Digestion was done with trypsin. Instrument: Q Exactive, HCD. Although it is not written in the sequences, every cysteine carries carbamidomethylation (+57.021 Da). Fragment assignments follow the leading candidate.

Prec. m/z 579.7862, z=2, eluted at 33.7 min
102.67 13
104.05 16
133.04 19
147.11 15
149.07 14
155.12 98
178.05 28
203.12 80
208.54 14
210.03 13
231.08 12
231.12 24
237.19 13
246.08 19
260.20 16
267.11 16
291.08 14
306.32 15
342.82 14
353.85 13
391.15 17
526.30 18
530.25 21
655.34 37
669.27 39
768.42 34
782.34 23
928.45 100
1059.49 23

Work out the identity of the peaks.
m/z 147.11: y1+
m/z 260.20: y2+
m/z 526.30: y4+
m/z 655.34: y5+
m/z 768.42: y6+
m/z 928.45: y7+
m/z 1059.49: y8+
m/z 530.25: y8++
m/z 231.12: b2+
m/z 391.15: b3+
m/z 203.12: a2+
m/z 267.11: internal EH
m/z 104.05: imm(M)
m/z 133.04: imm(C(cam))

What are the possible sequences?
VMCIEHEIK - very strong, 99%

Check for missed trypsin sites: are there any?
It has none.

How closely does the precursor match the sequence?
From the calculated m/z, 579.7859, an error of +0.5 ppm follows.